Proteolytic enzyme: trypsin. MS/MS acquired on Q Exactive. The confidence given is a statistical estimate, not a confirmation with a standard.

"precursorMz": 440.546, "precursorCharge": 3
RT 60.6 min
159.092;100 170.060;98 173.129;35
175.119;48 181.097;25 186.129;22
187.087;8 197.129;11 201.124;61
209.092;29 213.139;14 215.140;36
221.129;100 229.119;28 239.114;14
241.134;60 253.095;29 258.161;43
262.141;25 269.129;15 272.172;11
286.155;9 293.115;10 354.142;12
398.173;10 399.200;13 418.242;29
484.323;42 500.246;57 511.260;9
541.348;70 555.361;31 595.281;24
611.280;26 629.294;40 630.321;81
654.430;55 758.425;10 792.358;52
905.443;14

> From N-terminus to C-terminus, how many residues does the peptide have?
It contains 10 residues.

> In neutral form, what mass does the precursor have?
First m/z − 1.00728, then × 3: 1318.616 Da.

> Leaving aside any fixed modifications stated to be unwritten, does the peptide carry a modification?
The answer is no.

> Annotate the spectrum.
262.141 → y2
399.200 → y3
500.246 → y4
629.294 → y5
792.358 → y6
905.443 → y7
286.155 → b2
611.280 → y5-H2O
258.161 → a2
354.142 → int. THD
159.092 → imm W

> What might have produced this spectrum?
WVELYETHDK
Estimated confidence: confident

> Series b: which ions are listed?
b2.

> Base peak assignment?
Peak m/z 159.092 -> imm W: the immonium ion of tryptophan.

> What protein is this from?
Cytochrome b5 heme-binding domain-containing protein (THAPSDRAFT_4774, B8C093, Thalassiosira pseudonana), residues 160 to 169.

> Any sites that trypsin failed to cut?
No.